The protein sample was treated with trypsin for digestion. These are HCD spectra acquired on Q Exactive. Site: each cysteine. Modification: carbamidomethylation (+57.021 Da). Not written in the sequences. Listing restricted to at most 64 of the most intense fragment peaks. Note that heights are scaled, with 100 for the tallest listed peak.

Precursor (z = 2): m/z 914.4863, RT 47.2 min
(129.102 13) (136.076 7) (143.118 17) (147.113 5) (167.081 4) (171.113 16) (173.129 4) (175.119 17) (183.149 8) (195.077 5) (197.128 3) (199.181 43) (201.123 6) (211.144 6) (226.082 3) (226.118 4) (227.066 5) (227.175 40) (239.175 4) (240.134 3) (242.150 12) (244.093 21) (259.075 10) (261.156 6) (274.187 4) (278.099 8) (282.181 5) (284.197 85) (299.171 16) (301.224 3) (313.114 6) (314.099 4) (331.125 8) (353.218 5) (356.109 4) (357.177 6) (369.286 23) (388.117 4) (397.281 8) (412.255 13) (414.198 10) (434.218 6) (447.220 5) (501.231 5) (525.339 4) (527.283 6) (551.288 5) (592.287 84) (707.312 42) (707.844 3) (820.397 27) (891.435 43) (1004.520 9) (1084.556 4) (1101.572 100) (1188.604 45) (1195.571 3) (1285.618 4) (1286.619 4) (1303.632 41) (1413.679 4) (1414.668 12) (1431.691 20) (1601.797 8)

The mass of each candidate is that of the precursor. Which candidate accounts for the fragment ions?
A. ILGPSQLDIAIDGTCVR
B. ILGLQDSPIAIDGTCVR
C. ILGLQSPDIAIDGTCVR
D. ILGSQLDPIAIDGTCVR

B - ILGLQDSPIAIDGTCVR. Counting the matched b and y ions gives 11 for A, 18 for B, 15 for C and 13 for D.

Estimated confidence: high
Fragment ions:
mz,ion
1101.572,y10
284.197,b3
592.287,y5
1188.604,y11
891.435,y8
199.181,a2
707.312,y6
1303.632,y12
227.175,b2
820.397,y7
369.286,a4
244.093,internal QD
1431.691,y13
175.119,y1
143.118,internal LG-CO
299.171,internal GLQ
171.113,internal LG
412.255,internal LGLQ
242.150,internal LQ
1414.668,y13-NH3
414.198,internal GLQD
1004.520,y9
331.125,internal QDS
183.149,internal PI-CO
1601.797,y15
397.281,b4
434.218,y3
211.144,internal PI
313.114,internal QDS-H2O
357.177,internal LQD
282.181,internal PIA
551.288,y10^2+
525.339,b5
274.187,y2
1413.679,y13-H2O
1286.619,y12-H2O isotope
1285.618,y12-H2O